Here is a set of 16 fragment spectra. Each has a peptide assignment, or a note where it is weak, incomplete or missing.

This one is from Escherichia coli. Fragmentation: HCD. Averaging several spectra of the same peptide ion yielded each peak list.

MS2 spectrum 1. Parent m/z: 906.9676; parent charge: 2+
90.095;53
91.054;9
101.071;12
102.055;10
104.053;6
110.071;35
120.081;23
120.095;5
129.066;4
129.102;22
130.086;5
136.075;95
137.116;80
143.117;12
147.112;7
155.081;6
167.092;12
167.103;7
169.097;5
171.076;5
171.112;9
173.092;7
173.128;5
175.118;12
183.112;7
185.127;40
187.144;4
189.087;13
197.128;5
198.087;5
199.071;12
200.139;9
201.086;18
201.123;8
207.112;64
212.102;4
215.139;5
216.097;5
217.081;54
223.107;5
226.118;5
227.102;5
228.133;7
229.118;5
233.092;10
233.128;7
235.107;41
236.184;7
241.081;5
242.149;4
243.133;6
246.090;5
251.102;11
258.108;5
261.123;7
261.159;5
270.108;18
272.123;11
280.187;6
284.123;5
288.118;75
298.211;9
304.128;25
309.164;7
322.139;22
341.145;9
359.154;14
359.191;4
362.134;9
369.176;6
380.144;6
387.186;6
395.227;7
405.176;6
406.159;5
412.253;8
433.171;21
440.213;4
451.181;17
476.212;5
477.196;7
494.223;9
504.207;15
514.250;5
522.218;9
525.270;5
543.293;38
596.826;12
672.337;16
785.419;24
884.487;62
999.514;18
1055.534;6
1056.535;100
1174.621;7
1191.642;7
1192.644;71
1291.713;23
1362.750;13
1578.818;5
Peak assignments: 185.13 is y1 +R(+10), 298.21 is y2 +I, 412.25 is y3 +N, 543.29 is y4 +M, 672.34 is y5 +E, 785.42 is y6 +L, 884.49 is y7 +V, 999.51 is y8 +D, 1056.54 is y9 +G, 1192.64 is y10 +K(+8), 596.83 is y10(2+), 1291.71 is y11 +V, 1362.75 is y12 +A, 1578.82 is y14 +SE, 235.11 is b2 +AY, 322.14 is b3 +S, 451.18 is b4 +E, 522.22 is b5 +A, 395.23 is y3-NH3, 304.13 is b3-H2O, 433.17 is b4-H2O, 504.21 is b5-H2O, 207.11 is a2, 494.22 is a5, 143.12 is int. AV-CO, 171.11 is int. AV, 173.09 is int. EA-CO, 189.09 is int. SE-CO, 199.07 is int. SE-H2O, 200.14 is int. NI-CO, 201.09 is int. EA, 215.14 is int. LE-CO, 217.08 is int. SE, 223.11 is int. YS-CO, 228.13 is int. NI, 233.09 is int. YS-H2O, 236.18 is int. VK(+8), 243.13 is int. LE, 246.09 is int. MN, 251.10 is int. YS, 270.11 is int. SEA-H2O, 272.12 is int. GDV, 288.12 is int. SEA, 309.16 is int. K(+8)GD, 362.13 is int. YSE-H2O, 380.14 is int. YSE, 387.19 is int. SEAV, 102.06 is immonium E, 104.05 is immonium M, 136.08 is immonium Y
Putative IDs:
  AYSEAVK(+8)GDVLEMNIR(+10), almost certain, 99%
Calculated mass: 1811.9207 Da

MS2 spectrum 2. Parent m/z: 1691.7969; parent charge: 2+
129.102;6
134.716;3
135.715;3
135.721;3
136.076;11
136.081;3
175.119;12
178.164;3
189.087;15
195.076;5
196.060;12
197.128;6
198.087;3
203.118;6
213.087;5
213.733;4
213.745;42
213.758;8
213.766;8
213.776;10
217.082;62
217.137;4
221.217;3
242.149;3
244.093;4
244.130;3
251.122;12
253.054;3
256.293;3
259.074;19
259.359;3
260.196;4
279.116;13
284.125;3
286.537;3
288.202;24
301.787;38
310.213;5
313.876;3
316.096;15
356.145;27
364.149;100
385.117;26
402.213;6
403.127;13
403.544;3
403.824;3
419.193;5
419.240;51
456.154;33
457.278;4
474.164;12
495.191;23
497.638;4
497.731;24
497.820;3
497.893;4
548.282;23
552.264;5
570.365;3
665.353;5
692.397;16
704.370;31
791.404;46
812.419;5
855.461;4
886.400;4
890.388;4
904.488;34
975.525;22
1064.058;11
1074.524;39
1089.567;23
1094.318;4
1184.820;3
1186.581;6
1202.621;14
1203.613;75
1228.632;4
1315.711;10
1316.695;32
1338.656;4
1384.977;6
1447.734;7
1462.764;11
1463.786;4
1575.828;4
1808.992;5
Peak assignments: 175.12 is y1 +R, 419.24 is y3 +PF, 548.28 is y4 +E, 704.37 is y6 +GV, 791.40 is y7 +S, 904.49 is y8 +L, 975.53 is y9 +A, 1089.57 is y10 +N, 1203.61 is y11 +N, 1316.70 is y12 +I, 1447.73 is y13 +M, 402.21 is y3-NH3, 1186.58 is y11-NH3, 244.13 is int. SGV
Putative IDs:
  LNVETNM(ox)PEALDRC(cam)EFMINNALSGVEPFR, highly likely, 85%
Calculated mass: 3381.5792 Da

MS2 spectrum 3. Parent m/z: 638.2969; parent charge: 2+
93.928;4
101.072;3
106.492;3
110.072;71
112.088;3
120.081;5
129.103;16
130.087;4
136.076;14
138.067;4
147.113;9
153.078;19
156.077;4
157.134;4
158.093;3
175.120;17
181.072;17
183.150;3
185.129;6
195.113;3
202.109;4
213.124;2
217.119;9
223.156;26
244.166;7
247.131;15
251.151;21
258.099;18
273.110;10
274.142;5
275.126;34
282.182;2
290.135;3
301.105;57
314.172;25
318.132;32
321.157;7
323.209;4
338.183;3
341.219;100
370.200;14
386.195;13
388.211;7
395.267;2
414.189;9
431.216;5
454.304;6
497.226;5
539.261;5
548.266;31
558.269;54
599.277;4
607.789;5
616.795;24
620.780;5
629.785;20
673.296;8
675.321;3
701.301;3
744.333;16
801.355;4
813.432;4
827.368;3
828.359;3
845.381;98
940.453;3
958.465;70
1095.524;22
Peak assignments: 175.12 is y1 +R, 338.18 is y2 +Y, 558.27 is y4 +GY, 673.30 is y5 +D, 744.33 is y6 +A, 845.38 is y7 +T, 958.47 is y8 +I, 1095.52 is y9 +H, 548.27 is y9(2+), 181.07 is b1 +(carb)-H, 318.13 is b2 +H, 431.22 is b3 +I, 158.09 is y1-NH3, 321.16 is y2-NH3, 827.37 is y7-H2O, 828.36 is y7-NH3, 414.19 is y7-H2O(2+), 940.45 is y8-H2O, 539.26 is y9-H2O(2+), 153.08 is a1, 290.14 is a2, 629.79 is precursor-NH3(2+), 223.16 is int. HI-CO, 251.15 is int. HI, 110.07 is immonium H, 112.09 is immonium R-NH3, 136.08 is immonium Y
Putative IDs:
  (carb)-HHITADGYYR, almost certain, 99%
Calculated mass: 1274.5792 Da

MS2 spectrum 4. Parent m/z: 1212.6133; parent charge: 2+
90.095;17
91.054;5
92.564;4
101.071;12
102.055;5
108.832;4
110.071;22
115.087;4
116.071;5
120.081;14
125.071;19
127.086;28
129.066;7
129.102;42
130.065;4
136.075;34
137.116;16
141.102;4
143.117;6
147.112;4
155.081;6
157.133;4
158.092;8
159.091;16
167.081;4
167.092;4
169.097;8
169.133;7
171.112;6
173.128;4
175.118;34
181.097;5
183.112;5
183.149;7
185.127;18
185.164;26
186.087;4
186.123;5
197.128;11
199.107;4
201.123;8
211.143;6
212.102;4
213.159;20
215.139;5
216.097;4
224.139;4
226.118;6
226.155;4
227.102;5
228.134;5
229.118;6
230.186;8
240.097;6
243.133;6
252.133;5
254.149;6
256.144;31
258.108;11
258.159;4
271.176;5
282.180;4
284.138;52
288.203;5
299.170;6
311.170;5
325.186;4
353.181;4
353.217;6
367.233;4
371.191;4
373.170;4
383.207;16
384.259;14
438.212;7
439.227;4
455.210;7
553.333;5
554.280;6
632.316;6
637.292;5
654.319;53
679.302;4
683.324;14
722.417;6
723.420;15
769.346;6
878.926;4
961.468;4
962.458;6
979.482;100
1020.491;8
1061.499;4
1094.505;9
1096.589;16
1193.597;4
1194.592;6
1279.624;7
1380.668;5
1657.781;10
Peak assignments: 175.12 is y1 +R, 439.23 is y3 +YT, 654.32 is y5 +NT, 769.35 is y6 +D, 979.48 is y8 +PL, 1094.51 is y9 +D, 1279.62 is y11 +GK, 1380.67 is y12 +T, 1657.78 is y15 +GGY, 878.93 is y16(2+) +V, 213.16 is b2 +LV, 158.09 is y1-NH3, 258.16 is y2-H2O, 637.29 is y5-NH3, 961.47 is y8-H2O, 962.46 is y8-NH3, 185.16 is a2, 136.08 is immonium Y, 159.09 is immonium W
Putative IDs:
  LVKPW(co2)VGGYTGKDPLDNTYTR, almost certain, 99%
Calculated mass: 2423.2121 Da

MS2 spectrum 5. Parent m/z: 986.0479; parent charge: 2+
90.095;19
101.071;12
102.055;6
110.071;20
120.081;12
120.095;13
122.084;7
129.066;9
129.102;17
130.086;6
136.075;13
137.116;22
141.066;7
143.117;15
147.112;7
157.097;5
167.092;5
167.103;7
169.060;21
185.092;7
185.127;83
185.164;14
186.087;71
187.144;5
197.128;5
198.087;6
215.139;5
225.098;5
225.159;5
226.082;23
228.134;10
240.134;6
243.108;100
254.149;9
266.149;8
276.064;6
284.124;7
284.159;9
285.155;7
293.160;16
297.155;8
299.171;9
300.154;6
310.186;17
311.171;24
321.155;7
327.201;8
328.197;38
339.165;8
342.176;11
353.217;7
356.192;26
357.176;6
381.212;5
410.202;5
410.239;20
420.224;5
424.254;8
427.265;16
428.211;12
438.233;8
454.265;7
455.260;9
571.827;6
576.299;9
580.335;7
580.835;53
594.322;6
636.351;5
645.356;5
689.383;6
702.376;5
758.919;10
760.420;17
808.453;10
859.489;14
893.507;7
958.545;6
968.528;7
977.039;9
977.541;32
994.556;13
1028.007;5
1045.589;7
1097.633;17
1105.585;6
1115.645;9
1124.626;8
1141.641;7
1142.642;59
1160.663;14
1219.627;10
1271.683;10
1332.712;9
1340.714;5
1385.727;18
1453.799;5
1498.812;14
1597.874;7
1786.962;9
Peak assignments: 185.13 is y1 +R(+10), 300.15 is y2 +D, 428.21 is y3 +Q, 594.32 is y4 +R(+10), 1160.66 is y10, 580.84 is y10(2+), 645.36 is y11(2+) +E, 702.38 is y12(2+) +N, 758.92 is y13(2+) +L, 808.45 is y14(2+) +V, 893.51 is y16(2+) +GI, 186.09 is b2 +GQ, 243.11 is b3 +G, 356.19 is b4 +I, 455.26 is b5 +V, 1786.96 is b17, 410.20 is y3-H2O, 1142.64 is y10-H2O, 571.83 is y10-H2O(2+), 1271.68 is y11-H2O, 636.35 is y11-H2O(2+), 1385.73 is y12-H2O, 1498.81 is y13-H2O, 169.06 is b2-NH3, 225.10 is b3-H2O, 226.08 is b3-NH3, 339.17 is b4-NH3, 438.23 is b5-NH3, 328.20 is a4, 427.27 is a5, 977.04 is precursor-H2O(2+), 977.54 is precursor-NH3(2+), 157.10 is int. PS-CO, 185.09 is int. PS, 228.13 is int. LN, 266.15 is int. PSV-H2O, 284.16 is int. PSV, 299.17 is int. QGI, 327.20 is int. VLN, 357.18 is int. LNE, 454.27 is int. PSVVA, 101.07 is immonium Q, 102.06 is immonium E
Putative IDs:
  GQGIVLNEPSVVAIR(+10)QDR(+10), almost certain, 99%
Calculated mass: 1970.0812 Da

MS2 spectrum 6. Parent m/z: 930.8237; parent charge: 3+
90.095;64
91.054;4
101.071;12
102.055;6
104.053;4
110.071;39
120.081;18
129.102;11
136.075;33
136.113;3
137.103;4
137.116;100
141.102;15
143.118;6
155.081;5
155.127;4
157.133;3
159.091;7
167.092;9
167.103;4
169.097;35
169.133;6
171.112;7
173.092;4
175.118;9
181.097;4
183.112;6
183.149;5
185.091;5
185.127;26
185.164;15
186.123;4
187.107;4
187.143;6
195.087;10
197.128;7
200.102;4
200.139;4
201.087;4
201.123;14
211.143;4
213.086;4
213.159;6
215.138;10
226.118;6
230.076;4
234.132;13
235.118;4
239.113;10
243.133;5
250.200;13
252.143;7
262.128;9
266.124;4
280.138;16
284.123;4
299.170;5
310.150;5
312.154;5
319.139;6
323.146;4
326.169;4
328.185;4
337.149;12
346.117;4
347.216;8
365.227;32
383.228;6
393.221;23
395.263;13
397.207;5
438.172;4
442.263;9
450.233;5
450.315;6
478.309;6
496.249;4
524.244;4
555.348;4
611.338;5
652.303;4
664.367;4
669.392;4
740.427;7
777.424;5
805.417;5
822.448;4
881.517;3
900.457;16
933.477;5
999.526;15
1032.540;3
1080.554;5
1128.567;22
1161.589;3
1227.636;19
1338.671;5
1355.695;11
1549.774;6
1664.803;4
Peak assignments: 141.10 is b2-H2O(2+), 397.21 is b3-NH3, 101.07 is immonium Q, 102.06 is immonium E, 110.07 is immonium H
Putative IDs:
  LK(cam)DLPAIT(cam)LDGHQVEVC(cam)ANIGTVR(cam), less likely, 25%
  (cam)-LKDLPAIT(cam)LDGHQVEVC(cam)ANIGTVR(cam), less likely, 20%
  ALVVDDEFHLIGM(ox)ITVKDFQKAER, less likely, 10%
  LKDLPAIT(cam)LDGH(cam)QVEVC(cam)ANIGTVR(cam), less likely, 10%

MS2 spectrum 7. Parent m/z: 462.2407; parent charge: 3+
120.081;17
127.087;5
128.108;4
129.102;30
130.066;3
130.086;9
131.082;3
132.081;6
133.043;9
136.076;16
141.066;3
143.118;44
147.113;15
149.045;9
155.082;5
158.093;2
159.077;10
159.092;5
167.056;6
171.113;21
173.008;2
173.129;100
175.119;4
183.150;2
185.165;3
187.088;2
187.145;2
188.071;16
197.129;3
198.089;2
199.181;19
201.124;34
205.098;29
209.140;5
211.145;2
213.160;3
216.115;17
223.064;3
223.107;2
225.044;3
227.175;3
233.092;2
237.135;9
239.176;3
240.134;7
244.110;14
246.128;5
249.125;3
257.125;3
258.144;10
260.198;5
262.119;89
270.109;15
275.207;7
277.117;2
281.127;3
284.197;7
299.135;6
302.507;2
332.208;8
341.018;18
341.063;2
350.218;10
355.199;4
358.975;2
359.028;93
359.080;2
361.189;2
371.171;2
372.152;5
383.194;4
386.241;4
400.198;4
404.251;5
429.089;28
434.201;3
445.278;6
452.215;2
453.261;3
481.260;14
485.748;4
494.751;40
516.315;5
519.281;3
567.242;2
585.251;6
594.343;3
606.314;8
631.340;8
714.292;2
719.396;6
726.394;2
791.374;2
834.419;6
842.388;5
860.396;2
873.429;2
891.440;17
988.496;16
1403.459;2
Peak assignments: 147.11 is y1 +K, 260.20 is y2 +I, 445.28 is y5 +GGA, 516.32 is y6 +A, 631.34 is y7 +D, 791.37 is y8 +C(cam), 237.14 is b2 +HV, 350.22 is b3 +I, 481.26 is b4 +M, 594.34 is b5 +L, 129.10 is y1-H2O, 130.09 is y1-NH3, 332.21 is b3-H2O, 209.14 is a2, 453.26 is a4, 133.04 is immonium C(cam)
Putative IDs:
  HVIMLC(cam)DAGGAIK, more likely than not, 80%
  HVLMLC(cam)DAGGAIK, less likely, 10%

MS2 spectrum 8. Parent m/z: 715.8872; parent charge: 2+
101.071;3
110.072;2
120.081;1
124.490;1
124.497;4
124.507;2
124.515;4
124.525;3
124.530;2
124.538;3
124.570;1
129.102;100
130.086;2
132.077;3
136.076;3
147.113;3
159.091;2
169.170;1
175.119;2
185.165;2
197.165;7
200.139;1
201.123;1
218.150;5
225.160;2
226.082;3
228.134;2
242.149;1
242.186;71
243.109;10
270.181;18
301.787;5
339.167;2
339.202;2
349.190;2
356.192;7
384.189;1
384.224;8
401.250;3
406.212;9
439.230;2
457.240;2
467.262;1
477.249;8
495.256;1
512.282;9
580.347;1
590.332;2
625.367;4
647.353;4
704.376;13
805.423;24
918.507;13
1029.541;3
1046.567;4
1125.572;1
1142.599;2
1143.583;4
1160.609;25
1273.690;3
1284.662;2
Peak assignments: 147.11 is y1 +K, 218.15 is y2 +A, 349.19 is y3 +M, 406.21 is y4 +G, 477.25 is y5 +A, 590.33 is y6 +L, 647.35 is y7 +G, 704.38 is y8 +G, 805.42 is y9 +T, 918.51 is y10 +L, 1046.57 is y11 +Q, 1160.61 is y12 +N, 1273.69 is y13 +I, 1284.66 is b13, 129.10 is y1-H2O, 200.14 is y2-H2O, 201.12 is y2-NH3, 1029.54 is y11-NH3, 1142.60 is y12-H2O, 1143.58 is y12-NH3, 495.26 is b4-H2O, 130.09 is a1, 228.13 is int. GGL, 242.15 is int. GLA, 356.19 is int. INQ, 457.24 is int. NQLT, 101.07 is immonium Q
Putative IDs:
  (cm)-VINQLTGGLAGMAK, almost certain, 99%
Calculated mass: 1429.7599 Da

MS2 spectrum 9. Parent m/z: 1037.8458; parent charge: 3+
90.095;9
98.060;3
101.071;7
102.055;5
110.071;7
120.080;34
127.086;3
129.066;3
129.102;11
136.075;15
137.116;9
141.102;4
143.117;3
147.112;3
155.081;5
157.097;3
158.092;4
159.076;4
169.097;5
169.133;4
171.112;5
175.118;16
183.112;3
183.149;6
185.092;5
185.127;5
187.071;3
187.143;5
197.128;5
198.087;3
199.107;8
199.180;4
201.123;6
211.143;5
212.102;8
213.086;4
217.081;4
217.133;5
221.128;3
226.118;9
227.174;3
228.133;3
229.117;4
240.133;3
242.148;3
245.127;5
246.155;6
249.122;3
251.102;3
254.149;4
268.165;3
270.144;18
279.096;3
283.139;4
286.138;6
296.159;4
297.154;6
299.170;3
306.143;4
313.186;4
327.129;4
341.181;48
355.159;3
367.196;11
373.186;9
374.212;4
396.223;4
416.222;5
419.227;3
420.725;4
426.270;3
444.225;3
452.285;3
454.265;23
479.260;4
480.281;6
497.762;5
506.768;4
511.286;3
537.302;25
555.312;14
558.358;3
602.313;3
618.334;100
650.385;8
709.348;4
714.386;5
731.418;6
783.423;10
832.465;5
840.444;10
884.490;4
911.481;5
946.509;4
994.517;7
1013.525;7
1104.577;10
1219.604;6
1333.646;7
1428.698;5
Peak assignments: 175.12 is y1 +R, 246.16 is y2 +A, 374.21 is y3 +Q, 618.33 is y5 +PF, 731.42 is y6 +I, 832.47 is y7 +T, 946.51 is y8 +N, 1104.58 is y10 +GT, 159.08 is b2 +TG, 158.09 is y1-NH3, 714.39 is y6-NH3, 212.10 is b3-H2O, 283.14 is b4-H2O, 396.22 is b5-H2O, 286.14 is int. LDG, 313.19 is int. GAAL, 373.19 is int. PFQ, 444.23 is int. PFQA, 101.07 is immonium Q, 102.06 is immonium E, 120.08 is immonium F
Putative IDs:
  TGAALTLDGAT(ac)FSSETTLNNGTNTIPFQAR, highly likely, 90%
Calculated mass: 3110.5156 Da

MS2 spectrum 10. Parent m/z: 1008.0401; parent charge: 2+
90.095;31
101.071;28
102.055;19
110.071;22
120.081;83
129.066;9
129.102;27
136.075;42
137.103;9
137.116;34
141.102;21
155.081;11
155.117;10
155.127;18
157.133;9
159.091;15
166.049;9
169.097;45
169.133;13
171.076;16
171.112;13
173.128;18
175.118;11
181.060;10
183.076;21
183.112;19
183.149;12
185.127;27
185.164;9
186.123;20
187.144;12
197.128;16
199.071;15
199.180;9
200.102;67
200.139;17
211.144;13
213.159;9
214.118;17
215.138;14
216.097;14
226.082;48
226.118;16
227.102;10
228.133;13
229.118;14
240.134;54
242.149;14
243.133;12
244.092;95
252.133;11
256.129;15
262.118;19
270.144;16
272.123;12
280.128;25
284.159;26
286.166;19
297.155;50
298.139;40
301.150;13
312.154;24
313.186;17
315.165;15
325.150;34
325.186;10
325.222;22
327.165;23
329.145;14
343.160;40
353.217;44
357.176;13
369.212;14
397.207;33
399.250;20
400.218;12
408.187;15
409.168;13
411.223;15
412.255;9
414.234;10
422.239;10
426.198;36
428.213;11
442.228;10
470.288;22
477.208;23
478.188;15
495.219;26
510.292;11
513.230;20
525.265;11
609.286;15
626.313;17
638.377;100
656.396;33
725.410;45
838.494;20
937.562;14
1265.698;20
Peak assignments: 244.09 is b2 +EN, 343.16 is b3 +V, 262.12 is y2-NH3, 226.08 is b2-H2O, 325.15 is b3-H2O, 426.20 is b4-H2O, 513.23 is b5-H2O, 626.31 is b6-H2O, 102.06 is a1, 216.10 is a2, 315.17 is a3
Putative IDs:
  ENVTSIIGN(deam)GVVLSPAALMK(deam), about even, 60%

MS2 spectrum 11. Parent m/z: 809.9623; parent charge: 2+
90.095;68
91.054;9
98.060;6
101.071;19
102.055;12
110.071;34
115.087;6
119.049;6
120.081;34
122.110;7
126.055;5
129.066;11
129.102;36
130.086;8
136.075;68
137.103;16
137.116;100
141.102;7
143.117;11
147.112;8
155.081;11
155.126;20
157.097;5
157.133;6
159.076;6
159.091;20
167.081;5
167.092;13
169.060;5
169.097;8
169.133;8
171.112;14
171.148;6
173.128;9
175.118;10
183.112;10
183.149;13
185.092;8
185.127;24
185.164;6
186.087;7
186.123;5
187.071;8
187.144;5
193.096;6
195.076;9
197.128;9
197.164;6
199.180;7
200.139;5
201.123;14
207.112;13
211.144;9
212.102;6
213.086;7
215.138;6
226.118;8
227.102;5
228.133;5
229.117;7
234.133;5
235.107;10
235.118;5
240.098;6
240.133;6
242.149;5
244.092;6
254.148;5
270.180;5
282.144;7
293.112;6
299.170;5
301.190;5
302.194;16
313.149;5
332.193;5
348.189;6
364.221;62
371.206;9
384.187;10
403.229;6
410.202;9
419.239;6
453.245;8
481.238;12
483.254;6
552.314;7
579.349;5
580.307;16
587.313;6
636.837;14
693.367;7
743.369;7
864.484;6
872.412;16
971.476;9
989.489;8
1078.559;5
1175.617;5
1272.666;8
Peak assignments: 155.13 is y1 +K(+8), 302.19 is y2 +F, 693.37 is y5 +YEV, 1078.56 is y9, 1175.62 is y10 +P, 1272.67 is y11 +P, 636.84 is y11(2+), 211.14 is b2 +IP, 137.12 is y1-H2O, 183.15 is a2, 101.07 is immonium Q, 102.06 is immonium E, 120.08 is immonium F, 136.08 is immonium Y
Putative IDs:
  IPK(+8)PPSQAVYEVFK(+8), almost certain, 99%
Calculated mass: 1617.9101 Da

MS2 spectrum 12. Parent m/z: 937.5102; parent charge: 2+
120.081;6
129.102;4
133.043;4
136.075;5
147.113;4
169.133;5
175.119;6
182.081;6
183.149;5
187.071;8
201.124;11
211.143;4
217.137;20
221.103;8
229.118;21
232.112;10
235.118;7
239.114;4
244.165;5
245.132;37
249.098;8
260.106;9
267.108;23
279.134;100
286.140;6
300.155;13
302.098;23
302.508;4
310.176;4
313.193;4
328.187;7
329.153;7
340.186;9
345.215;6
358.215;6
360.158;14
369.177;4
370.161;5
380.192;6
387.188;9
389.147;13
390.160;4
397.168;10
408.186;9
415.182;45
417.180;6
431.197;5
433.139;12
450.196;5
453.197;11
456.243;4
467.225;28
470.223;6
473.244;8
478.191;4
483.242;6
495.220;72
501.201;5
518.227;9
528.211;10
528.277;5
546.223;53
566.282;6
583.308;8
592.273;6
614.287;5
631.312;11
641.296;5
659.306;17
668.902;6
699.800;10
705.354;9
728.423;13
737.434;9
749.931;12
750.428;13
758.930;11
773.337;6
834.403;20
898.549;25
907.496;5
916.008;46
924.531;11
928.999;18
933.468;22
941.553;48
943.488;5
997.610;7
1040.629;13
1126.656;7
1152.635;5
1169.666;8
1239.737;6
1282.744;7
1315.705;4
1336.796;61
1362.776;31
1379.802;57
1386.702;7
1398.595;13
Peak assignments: 175.12 is y1 +R, 941.55 is y9, 1040.63 is y10 +V, 1169.67 is y11 +E, 1282.74 is y12 +I, 1379.80 is y13 +P, 758.93 is y14(2+) +H, 229.12 is b2 +DL, 495.22 is b4 +EH, 592.27 is b5 +P, 705.35 is b6 +I, 834.40 is b7 +E, 933.47 is b8 +V, 924.53 is y9-NH3, 1152.64 is y11-NH3, 1362.78 is y13-NH3, 749.93 is y14-H2O(2+), 750.43 is y14-NH3(2+), 201.12 is a2, 467.23 is a4, 929.00 is precursor-NH3(2+), 340.19 is int. PIE, 380.19 is int. LEH
Putative IDs:
  DLEHPIEVPVGKAT(carb)LGR, almost certain, 99%
Calculated mass: 1873.0058 Da

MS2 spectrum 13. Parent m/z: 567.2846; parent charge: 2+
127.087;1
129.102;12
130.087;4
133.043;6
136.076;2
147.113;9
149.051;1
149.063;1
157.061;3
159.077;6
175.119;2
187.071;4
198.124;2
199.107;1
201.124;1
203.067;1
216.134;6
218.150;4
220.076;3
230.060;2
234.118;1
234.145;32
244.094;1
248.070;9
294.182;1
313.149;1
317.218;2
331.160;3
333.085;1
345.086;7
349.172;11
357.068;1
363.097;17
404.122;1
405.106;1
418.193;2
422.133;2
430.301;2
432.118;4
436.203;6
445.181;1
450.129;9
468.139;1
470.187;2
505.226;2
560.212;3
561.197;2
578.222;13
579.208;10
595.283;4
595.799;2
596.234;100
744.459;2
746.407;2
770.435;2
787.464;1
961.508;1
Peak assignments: 147.11 is y1 +K, 218.15 is y2 +A, 317.22 is y3 +V, 430.30 is y4 +I, 744.46 is y7 +DAK, 187.07 is b2 +DA, 244.09 is b3 +G, 129.10 is y1-H2O, 130.09 is y1-NH3, 201.12 is y2-NH3, 159.08 is a2
Putative IDs:
  DAGC(carb)DAKIVAK, highly likely, 90%
Calculated mass: 1132.5547 Da

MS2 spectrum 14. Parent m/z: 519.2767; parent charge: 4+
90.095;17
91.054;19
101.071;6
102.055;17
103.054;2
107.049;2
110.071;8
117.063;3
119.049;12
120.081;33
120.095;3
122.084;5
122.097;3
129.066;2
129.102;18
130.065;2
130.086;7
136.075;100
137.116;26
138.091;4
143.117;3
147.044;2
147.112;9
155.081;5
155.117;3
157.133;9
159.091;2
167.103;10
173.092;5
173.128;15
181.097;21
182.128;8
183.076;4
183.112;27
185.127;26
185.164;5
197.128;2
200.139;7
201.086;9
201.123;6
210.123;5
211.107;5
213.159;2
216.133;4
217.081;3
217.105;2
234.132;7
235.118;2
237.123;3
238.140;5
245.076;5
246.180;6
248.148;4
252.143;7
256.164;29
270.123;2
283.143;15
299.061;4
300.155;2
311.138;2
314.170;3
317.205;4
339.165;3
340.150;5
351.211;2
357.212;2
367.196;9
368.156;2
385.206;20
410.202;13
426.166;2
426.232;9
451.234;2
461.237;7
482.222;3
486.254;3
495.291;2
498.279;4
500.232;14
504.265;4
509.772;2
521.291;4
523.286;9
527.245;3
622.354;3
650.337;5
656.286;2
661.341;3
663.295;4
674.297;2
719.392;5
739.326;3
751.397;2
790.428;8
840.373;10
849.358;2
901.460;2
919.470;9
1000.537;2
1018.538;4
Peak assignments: 147.11 is y1 +K, 246.18 is y2 +V, 504.27 is y4 +EE, 719.39 is y6 +SK, 790.43 is y7 +A, 919.47 is y8 +E, 1018.54 is y9 +V, 509.77 is y9(2+), 129.10 is y1-H2O, 130.09 is y1-NH3, 357.21 is y3-H2O, 486.25 is y4-H2O, 901.46 is y8-H2O, 451.23 is y8-H2O(2+), 1000.54 is y9-H2O, 211.11 is b2-H2O, 201.12 is a2, 101.07 is immonium Q, 102.06 is immonium E
Putative IDs:
  IDMRQVEALVEASKEEVK, highly likely, 90%
Calculated mass: 2073.0776 Da

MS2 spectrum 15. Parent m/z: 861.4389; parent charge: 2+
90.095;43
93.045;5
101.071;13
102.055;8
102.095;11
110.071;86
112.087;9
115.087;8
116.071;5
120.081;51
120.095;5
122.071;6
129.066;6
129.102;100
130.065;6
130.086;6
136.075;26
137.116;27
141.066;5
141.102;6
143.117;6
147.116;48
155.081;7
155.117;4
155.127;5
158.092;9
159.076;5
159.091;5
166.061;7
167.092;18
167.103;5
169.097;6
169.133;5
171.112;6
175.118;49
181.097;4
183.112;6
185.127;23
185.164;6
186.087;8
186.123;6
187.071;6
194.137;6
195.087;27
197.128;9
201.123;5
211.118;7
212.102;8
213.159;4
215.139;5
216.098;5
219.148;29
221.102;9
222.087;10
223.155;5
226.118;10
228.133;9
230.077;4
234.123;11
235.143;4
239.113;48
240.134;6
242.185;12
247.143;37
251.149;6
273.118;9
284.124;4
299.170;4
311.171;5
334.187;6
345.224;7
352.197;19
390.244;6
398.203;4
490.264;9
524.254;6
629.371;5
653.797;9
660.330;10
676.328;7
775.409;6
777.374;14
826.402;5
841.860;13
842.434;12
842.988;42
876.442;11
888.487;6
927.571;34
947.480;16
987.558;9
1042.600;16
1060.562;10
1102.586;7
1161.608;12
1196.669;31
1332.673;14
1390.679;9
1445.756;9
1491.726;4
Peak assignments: 1491.73 is b14, 102.06 is immonium E, 120.08 is immonium F
Putative IDs:
  K(prop)TNDTLAVTGEAFSR(prop), about even, 60%

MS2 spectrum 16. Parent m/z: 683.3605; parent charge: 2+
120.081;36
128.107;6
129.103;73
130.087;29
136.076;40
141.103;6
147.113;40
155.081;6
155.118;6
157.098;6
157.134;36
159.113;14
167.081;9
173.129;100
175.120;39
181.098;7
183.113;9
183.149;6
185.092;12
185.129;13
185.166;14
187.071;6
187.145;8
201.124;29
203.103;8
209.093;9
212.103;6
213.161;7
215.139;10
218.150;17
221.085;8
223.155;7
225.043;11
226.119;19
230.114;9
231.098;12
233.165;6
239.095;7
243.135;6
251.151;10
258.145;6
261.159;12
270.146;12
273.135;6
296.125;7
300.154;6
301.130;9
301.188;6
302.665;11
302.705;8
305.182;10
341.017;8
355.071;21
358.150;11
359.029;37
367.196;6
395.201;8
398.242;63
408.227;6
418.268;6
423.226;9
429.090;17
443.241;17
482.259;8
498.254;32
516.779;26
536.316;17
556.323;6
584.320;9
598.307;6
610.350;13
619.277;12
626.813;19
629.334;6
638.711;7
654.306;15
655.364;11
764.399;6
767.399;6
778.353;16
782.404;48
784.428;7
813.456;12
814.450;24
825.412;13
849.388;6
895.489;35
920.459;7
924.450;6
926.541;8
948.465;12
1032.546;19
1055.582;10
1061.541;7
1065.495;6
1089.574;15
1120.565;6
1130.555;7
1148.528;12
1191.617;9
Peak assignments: 147.11 is y1 +K, 218.15 is y2 +A, 305.18 is y3 +S, 418.27 is y4 +L, 782.40 is y8, 895.49 is y9 +L, 1032.55 is y10 +H, 516.78 is y10(2+), 598.31 is y11(2+) +Y, 626.81 is y12(2+) +G, 584.32 is b5, 778.35 is b7 +GD(na), 849.39 is b8 +A, 948.47 is b9 +V, 1061.54 is b10 +L, 129.10 is y1-H2O, 130.09 is y1-NH3, 201.12 is y2-NH3, 764.40 is y8-H2O, 1130.56 is b11-H2O, 556.32 is a5, 920.46 is a9, 358.15 is int. GYH, 136.08 is immonium Y
Putative IDs:
  IGYHLGDAVLSAK with a sodium ion in place of a proton (+21.982 Da) (unlocalised), almost certain, 99%